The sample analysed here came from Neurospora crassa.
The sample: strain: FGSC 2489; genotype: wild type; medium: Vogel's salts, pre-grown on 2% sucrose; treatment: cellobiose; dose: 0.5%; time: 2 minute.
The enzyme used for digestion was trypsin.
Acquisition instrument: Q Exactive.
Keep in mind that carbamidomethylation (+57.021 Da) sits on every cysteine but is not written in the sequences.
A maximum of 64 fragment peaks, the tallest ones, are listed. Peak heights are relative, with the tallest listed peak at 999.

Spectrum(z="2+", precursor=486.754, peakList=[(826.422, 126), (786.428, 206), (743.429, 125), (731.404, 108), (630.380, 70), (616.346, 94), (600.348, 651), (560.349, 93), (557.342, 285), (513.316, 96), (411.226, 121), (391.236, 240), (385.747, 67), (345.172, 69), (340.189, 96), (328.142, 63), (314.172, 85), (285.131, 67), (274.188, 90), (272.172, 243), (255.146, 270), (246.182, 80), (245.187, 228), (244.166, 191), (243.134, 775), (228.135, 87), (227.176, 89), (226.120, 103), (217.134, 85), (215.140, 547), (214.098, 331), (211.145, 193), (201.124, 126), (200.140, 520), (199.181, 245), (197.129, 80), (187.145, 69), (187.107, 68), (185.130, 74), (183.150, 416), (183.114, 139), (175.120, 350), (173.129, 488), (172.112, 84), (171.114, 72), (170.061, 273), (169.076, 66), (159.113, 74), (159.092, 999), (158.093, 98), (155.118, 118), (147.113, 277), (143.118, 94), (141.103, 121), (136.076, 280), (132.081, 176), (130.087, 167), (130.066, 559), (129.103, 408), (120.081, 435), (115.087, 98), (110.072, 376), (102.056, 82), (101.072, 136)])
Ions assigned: {"imm. Q": 101.07, "y1-NH3": 158.09, "imm. W": 159.09, "y1": 175.12, "y2-NH3": 255.15, "y2": 272.17, "a2": 345.17, "y4": 513.32, "y5": 600.35, "y6": 786.43}
Candidate sequences:
- WWSLQPR, probability 99%
Modified residues: none; Monoisotopic mass: 971.4977 Da; Matched intensity: 23%; Bonds covered: 5 of 6; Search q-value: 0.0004; From protein: Uncharacterized protein (NCU09504, U9W2T6); Location: 323-329; Taxon: Neurospora crassa; Measured neutral mass: 971.493 Da; Residues the ladder does not order: L4-Q5